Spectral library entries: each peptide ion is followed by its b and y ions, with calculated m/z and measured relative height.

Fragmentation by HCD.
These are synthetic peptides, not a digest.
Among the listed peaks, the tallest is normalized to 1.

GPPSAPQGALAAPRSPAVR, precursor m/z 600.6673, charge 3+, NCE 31
155.081	0.21 <b2+>
175.119	0.06 <y1+>
252.134	0.03 <b3+>
339.166	0.03 <b4+>
410.203	0.09 <b5+>
583.344	0.02 <y12++>
647.373	0.02 <y13++>
695.899	0.81 <y14++>
731.418	0.13 <y15++>
763.373	0.06 <b9+>
774.934	0.19 <y16++>
823.460	1.00 <y17++>

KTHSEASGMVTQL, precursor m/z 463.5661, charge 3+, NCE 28
132.102	0.68 <y1+>
260.160	0.14 <y2+>
361.208	0.06 <y3+>
367.209	0.04 <b3+>
371.180	0.22 <b7++>
399.691	0.21 <b8++>
465.211	1.00 <b9++>
514.745	0.60 <b10++>
565.269	0.50 <b11++>
629.298	0.14 <b12++>
654.321	0.06 <b6+>
798.374	0.23 <b8+>
929.415	0.59 <b9+>
1028.483	0.16 <b10+>

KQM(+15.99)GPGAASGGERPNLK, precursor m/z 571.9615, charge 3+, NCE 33
147.113	0.44 <y1+>
231.112	0.04 <b4++>
257.161	0.15 <b2+>
260.197	0.12 <y2+>
308.150	0.09 <b6++>
314.200	0.08 <y5++>
343.668	0.19 <b7++>
374.240	0.02 <y3+>
379.187	0.07 <b8++>
404.196	0.10 <b3+>
407.233	0.06 <y7++>
422.703	0.04 <b9++>
435.743	0.23 <y8++>
451.213	0.01 <b10++>
461.218	0.14 <b4+>
471.293	0.22 <y4+>
479.259	0.61 <y9++>
514.778	0.39 <y10++>
550.296	0.13 <y11++>
558.270	0.06 <b5+>
578.807	0.18 <y12++>
615.292	0.36 <b6+>
627.333	0.58 <y13++>
655.844	0.91 <y14++>
670.822	0.02 <b14++>
686.329	0.70 <b7+>
727.844	0.55 <b15++>
729.362	0.65 <y15++>
756.436	0.07 <y6+>
757.366	0.25 <b8+>
784.386	0.45 <b16++>
793.391	0.32 <y16++>
813.458	0.28 <y7+>
844.398	0.02 <b9+>
870.479	0.81 <y8+>
901.420	0.02 <b10+>
957.511	1.00 <y9+>
1028.548	0.50 <y10+>
1087.484	0.02 <b12+>
1099.585	0.08 <y11+>
1156.607	0.11 <y12+>
1253.660	0.05 <y13+>
1310.681	0.09 <y14+>

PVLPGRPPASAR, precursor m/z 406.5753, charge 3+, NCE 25
175.119	0.02 <y1+>
197.128	0.29 <b2+>
299.669	0.01 <y6++>
310.213	0.07 <b3+>
310.698	0.01 <b6++>
377.720	0.01 <y7++>
406.230	0.02 <y8++>
454.757	1.00 <y9++>
501.278	0.01 <y5+>
511.299	0.92 <y10++>
560.833	0.30 <y11++>
598.331	0.05 <y6+>

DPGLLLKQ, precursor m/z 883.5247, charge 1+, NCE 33
147.076	0.11 <y1+>
213.087	0.15 <b2+>
270.108	0.53 <b3+>
275.171	0.51 <y2+>
383.193	0.71 <b4+>
388.255	0.27 <y3+>
496.277	1.00 <b5+>
501.340	0.14 <y4+>
609.361	0.45 <b6+>
614.424	0.03 <y5+>
671.445	0.07 <y6+>
737.456	0.03 <b7+>
768.498	0.61 <y7+>

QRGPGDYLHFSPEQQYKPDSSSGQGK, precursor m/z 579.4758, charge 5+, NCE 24
147.113	0.02 <y1+>
204.134	0.06 <y2+>
238.627	0.08 <y5++>
282.143	0.05 <y6++>
306.148	0.02 <b6++>
325.659	0.02 <y7++>
332.193	0.03 <y3+>
342.188	0.02 <b3+>
385.188	0.01 <y11+++>
387.680	0.01 <b7++>
389.214	0.22 <y4+>
391.193	0.02 <b10+++>
420.204	0.15 <b11+++>
427.874	0.03 <y12+++>
431.699	0.04 <y9++>
444.222	0.02 <b8++>
452.555	0.05 <b12+++>
470.560	0.06 <y13+++>
476.246	0.41 <y5+>
495.569	0.11 <b13+++>
495.746	0.07 <y10++>
512.752	0.08 <b9++>
538.255	0.17 <b14+++>
545.925	0.04 <y15+++>
563.278	0.11 <y6+>
574.936	0.02 <y16+++>
577.278	0.34 <y11++>
580.941	0.02 <b15+++>
586.286	0.10 <b10++>
611.290	0.06 <b6+>
629.802	1.00 <b11++>
635.296	0.02 <b16+++>
641.307	0.42 <y12++>
650.310	0.05 <y7+>
678.328	0.04 <b12++>
705.336	0.19 <y13++>
742.849	0.68 <b13++>
748.687	0.09 <b19+++>
774.353	0.02 <b7+>
777.698	0.09 <b20+++>
806.708	0.03 <b21+++>
806.879	0.12 <b14++>
861.900	0.02 <y16++>
862.390	0.26 <y9+>
870.908	0.04 <b15++>
887.437	0.03 <b8+>
952.440	0.05 <b16++>
990.485	0.01 <y10+>

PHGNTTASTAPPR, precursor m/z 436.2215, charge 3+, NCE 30
175.119	0.19 <y1+>
185.116	0.20 <y3++>
220.634	0.02 <y4++>
235.119	0.16 <b2+>
272.172	0.09 <y2+>
292.140	0.02 <b3+>
304.643	0.02 <b6++>
340.162	0.03 <b7++>
369.224	1.00 <y3+>
406.183	0.09 <b4+>
440.262	0.50 <y4+>
507.231	0.10 <b5+>
541.309	0.35 <y5+>
608.279	0.12 <b6+>
628.341	0.49 <y6+>
679.316	0.17 <b7+>
699.378	0.22 <y7+>
766.348	0.03 <b8+>
867.396	0.02 <b9+>

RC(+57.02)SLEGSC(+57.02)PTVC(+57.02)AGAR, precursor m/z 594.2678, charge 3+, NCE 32
175.119	0.22 <y1+>
303.178	0.10 <y3+>
323.652	0.04 <b5++>
352.163	0.06 <b6++>
374.215	0.17 <y4+>
395.679	0.04 <b7++>
404.171	0.04 <b3+>
416.211	0.42 <y8++>
496.226	0.04 <y9++>
517.255	0.20 <b4+>
534.245	0.67 <y5+>
633.314	0.32 <y6+>
646.298	0.35 <b5+>
689.316	0.04 <y13++>
703.319	0.30 <b6+>
734.361	0.32 <y7+>
790.351	0.36 <b7+>
831.414	1.00 <y8+>
950.382	0.35 <b8+>
991.445	0.03 <y9+>

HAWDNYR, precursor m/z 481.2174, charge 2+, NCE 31
175.119	0.19 <y1+>
209.103	0.83 <b2+>
338.182	0.04 <y2+>
377.169	0.05 <y5++>
395.183	0.04 <b3+>
452.225	0.34 <y3+>
510.210	0.06 <b4+>
567.252	0.19 <y4+>
624.253	0.02 <b5+>
753.331	1.00 <y5+>
787.316	0.03 <b6+>
824.369	1.00 <y6+>

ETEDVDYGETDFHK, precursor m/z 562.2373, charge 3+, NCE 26
147.113	0.06 <y1+>
216.124	0.01 <y3++>
231.098	0.08 <b2+>
284.172	0.04 <y2+>
324.161	0.04 <y5++>
360.140	0.01 <b3+>
388.682	0.02 <y6++>
417.193	0.21 <y7++>
431.240	0.06 <y3+>
475.167	0.01 <b4+>
498.725	0.41 <y8++>
546.267	0.06 <y4+>
556.238	1.00 <y9++>
574.235	0.01 <b5+>
605.772	0.44 <y10++>
647.315	0.19 <y5+>
663.286	0.63 <y11++>
689.262	0.04 <b6+>
727.807	0.35 <y12++>
776.357	0.08 <y6+>
778.331	0.05 <y13++>
833.379	0.42 <y7+>
909.347	0.01 <b8+>
996.442	0.13 <y8+>
1111.469	0.12 <y9+>
1210.537	0.01 <y10+>
1325.564	0.01 <y11+>

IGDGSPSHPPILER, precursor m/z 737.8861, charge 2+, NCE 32
171.113	0.02 <b2+>
175.119	0.15 <y1+>
286.140	0.02 <b3+>
304.162	0.01 <y2+>
343.161	0.02 <b4+>
417.246	0.03 <y3+>
430.193	0.03 <b5+>
431.251	0.07 <y7++>
474.767	0.02 <y8++>
523.293	0.25 <y9++>
530.330	0.01 <y4+>
566.809	0.04 <y10++>
586.309	0.05 <b12++>
595.320	0.13 <y11++>
614.278	0.02 <b7+>
627.382	0.12 <y5+>
652.833	0.05 <y12++>
681.344	0.09 <y13++>
724.435	1.00 <y6+>
751.337	0.20 <b8+>
848.390	0.02 <b9+>
861.494	0.08 <y7+>
948.526	0.06 <y8+>
1045.579	0.23 <y9+>
1058.526	0.02 <b11+>
1171.611	0.01 <b12+>
1189.632	0.02 <y11+>
1300.653	0.03 <b13+>
1304.659	0.01 <y12+>
1361.681	0.02 <y13+>

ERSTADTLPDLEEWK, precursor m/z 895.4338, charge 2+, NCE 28
147.113	0.25 <y1+>
286.151	0.05 <b2+>
333.192	0.87 <y2+>
462.235	0.25 <y3+>
543.757	0.03 <b10++>
545.268	0.05 <b5+>
591.277	0.19 <y4+>
600.299	0.06 <b11++>
660.295	0.74 <b6+>
664.820	0.07 <b12++>
704.361	0.46 <y5+>
729.341	0.07 <b13++>
761.342	0.12 <b7+>
819.388	0.08 <y6+>
822.381	0.09 <b14++>
830.912	0.38 <y14++>
874.427	1.00 <b8+>
916.441	0.76 <y7+>
1029.525	0.08 <y8+>
1086.506	0.65 <b10+>
1130.573	0.42 <y9+>
1199.590	0.18 <b11+>
1245.600	0.07 <y10+>
1328.633	0.37 <b12+>
1457.675	0.99 <b13+>
1504.717	0.06 <y13+>
1643.755	0.23 <b14+>

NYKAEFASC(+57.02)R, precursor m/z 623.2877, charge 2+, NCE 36
175.119	0.07 <y1+>
278.114	0.06 <b2+>
335.150	0.02 <y2+>
406.208	0.01 <b3+>
422.182	0.06 <y3+>
477.246	0.06 <b4+>
484.735	0.17 <y8++>
493.219	0.12 <y4+>
566.266	0.02 <y9++>
606.288	0.02 <b5+>
640.287	0.32 <y5+>
769.330	0.43 <y6+>
840.367	1.00 <y7+>
968.462	0.31 <y8+>
1131.525	0.01 <y9+>